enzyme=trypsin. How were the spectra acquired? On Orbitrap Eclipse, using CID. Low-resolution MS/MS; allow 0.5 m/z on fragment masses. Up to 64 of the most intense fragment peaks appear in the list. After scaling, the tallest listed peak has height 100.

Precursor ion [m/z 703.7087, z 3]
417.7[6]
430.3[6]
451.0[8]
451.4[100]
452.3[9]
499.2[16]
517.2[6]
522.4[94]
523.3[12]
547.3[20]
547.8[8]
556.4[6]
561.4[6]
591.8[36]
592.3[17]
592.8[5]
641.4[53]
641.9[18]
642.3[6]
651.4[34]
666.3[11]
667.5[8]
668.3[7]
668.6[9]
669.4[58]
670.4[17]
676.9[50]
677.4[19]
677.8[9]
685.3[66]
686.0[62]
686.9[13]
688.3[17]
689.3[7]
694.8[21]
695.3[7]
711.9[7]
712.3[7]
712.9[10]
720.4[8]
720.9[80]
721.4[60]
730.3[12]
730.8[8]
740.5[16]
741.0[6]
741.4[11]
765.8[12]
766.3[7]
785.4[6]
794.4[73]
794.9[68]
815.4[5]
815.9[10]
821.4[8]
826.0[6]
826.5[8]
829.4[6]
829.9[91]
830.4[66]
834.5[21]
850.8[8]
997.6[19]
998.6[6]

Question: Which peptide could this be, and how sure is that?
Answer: [TMTpro]-SSGNALYDQEAFAK[TMTpro]
Probability correct: 99%

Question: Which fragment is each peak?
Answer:
ion	m/z
y1	451.4
y2	522.4
b13²⁺	829.9
b11²⁺	720.9
b12²⁺	794.4
b10²⁺	685.3
b5	721.4
y3	669.4
y3-H2O	651.4
y9²⁺	694.8
b6	834.5
y6 or b7	997.6
y3 isotope	670.4
y4	740.5
b7²⁺ or y6²⁺	499.2
y10²⁺	730.3
y2 isotope	523.3
y12²⁺	815.9
y1 isotope	452.3
b11-H2O²⁺	711.9
b12-H2O²⁺	785.4

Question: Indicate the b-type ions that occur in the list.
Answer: b5, b6, b10, b11, b12 and b13.

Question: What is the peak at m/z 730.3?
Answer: The ion at m/z 730.3 is y10²⁺, corresponding to the last 10 residues (ALYDQEAFAK), charge 2+.